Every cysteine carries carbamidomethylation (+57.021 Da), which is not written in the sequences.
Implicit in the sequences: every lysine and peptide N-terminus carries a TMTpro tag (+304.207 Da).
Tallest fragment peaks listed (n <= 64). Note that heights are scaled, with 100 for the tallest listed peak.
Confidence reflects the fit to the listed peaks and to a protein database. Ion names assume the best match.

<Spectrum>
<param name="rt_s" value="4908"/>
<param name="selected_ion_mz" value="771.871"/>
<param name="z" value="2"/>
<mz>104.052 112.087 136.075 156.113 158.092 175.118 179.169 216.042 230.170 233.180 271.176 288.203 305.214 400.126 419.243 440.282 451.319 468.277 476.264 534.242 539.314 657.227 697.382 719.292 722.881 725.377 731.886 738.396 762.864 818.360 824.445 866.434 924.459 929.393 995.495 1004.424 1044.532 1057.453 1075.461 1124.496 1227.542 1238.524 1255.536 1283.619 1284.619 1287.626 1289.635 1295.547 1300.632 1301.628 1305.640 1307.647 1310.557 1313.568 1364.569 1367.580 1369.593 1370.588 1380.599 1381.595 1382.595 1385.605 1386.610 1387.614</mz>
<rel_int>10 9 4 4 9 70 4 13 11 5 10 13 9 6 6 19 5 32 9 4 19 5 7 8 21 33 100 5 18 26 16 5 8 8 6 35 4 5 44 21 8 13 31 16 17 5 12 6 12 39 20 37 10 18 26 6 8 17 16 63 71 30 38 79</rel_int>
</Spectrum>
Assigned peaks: immonium M = 104.052, immonium R-NH3 = 112.087, immonium Y = 136.075, y1-NH3 = 158.092, y1 = 175.118, immonium Y(ph) = 216.042, y2-NH3 = 271.176, y2 = 288.203, intact tag = 305.214, internal VY(ph)G = 400.126, y3 = 419.243, a1 = 440.282, b1 = 468.277, y4 = 476.264, b2 = 539.314, a4 = 697.382, y5 = 719.292, precursor-H3PO4²⁺ = 722.881, b4 = 725.377, precursor-H2O²⁺ = 762.864, y6 = 818.360, b5 = 824.445, y7-H2O = 929.393, y8 = 1004.424, y9-H2O = 1057.453, y9 = 1075.461, b7 = 1124.496, a8 = 1227.542, b8 = 1255.536
Suggested sequence: YAGEVY(ph)GMIR
Posterior probability: 0.99
PTMs: phosphorylation on Y6; Bond coverage: 8 of 9; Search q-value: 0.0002; Protein match: Phosphatidylinositol 4-kinase alpha (PI4KA, P42356); Organism: Homo sapiens; Order taken from the database: G3-E4

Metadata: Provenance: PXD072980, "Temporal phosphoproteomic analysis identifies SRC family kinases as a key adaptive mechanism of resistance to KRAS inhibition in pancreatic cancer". The sample was obtained from Homo sapiens. Sample conditions: strain: SU.86.86; material: pancreatic cancer cells. The protease used was trypsin. MS/MS on Orbitrap Exploris 480, fragmentation by HCD.